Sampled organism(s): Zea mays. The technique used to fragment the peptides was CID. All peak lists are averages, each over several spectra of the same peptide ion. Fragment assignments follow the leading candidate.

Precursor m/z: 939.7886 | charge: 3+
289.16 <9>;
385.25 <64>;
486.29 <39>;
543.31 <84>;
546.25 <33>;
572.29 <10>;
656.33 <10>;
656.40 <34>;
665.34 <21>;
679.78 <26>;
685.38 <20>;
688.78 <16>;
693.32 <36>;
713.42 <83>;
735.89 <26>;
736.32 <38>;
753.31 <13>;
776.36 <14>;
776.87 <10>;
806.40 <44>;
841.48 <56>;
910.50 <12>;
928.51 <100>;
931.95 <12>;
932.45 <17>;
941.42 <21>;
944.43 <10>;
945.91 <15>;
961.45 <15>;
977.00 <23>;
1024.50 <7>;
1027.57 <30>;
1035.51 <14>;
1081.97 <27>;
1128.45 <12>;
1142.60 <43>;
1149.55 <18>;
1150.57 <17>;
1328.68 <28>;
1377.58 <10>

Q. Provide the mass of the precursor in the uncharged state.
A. 2816.344 Da, from (m/z − 1.00728) × 3.

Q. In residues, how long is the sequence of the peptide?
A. Residues: 26.

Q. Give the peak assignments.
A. 928.51 y9; 543.31 y5; 713.42 y7; 385.25 y3; 841.48 y8; 1142.60 y11; 486.29 y4; 656.40 y6; 1027.57 y10; 1328.68 y12; 753.31 b7; 1128.45 b11; 910.50 y9-18; 656.33 y12-17^2; 1024.50 y19-17^2

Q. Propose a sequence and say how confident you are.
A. {"YLASASC[Carbamidomethyl]NSSSFTIWDVSQGLGTPIR": "confident"}

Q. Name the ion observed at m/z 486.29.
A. The signal at m/z 486.29 corresponds to y4, namely the last 4 residues (TPIR), charge 1+.